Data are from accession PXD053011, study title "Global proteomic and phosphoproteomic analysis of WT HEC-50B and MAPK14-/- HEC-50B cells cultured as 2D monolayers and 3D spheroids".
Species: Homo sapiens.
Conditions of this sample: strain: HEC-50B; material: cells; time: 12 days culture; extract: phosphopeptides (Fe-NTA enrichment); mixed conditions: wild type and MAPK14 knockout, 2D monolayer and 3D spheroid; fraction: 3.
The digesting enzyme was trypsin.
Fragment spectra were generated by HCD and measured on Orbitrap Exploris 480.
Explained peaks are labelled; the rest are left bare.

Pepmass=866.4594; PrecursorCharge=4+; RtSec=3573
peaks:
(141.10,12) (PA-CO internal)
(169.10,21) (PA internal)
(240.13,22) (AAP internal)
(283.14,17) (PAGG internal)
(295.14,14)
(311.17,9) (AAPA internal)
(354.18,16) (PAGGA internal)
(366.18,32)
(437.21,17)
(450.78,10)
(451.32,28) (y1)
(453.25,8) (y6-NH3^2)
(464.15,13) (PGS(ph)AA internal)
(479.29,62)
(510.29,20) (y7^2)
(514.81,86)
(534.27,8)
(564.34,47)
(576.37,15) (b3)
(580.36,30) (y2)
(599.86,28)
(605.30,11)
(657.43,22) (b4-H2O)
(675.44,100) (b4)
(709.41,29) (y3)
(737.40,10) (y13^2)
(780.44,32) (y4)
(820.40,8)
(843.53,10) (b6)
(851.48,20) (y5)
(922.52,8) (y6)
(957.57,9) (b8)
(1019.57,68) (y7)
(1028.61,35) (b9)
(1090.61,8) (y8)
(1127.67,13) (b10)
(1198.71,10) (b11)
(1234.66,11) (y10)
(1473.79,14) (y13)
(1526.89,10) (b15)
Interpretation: (tmtpro)-LASVPAGGAVAVSAAPGS(ph)AAPAAGSAPAAAEEK(tmtpro) 85%; alternatively (tmtpro)-LASVPAGGAVAVS(ph)AAPGSAAPAAGSAPAAAEEK(tmtpro) 10%
The site of the modification is ambiguous.
Mods: a TMTpro tag on the N-terminus, phosphorylation on S18 and a TMTpro tag on K33
Cleavages seen: 18 of 32
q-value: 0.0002
Protein match: Large ribosomal subunit protein P2 (RPLP2, P05387)
Protein positions: 62-94
Order not shown by the fragments: L1-S3, P5-A6, V12-A15, P16-A20, P21-A23, G24-S25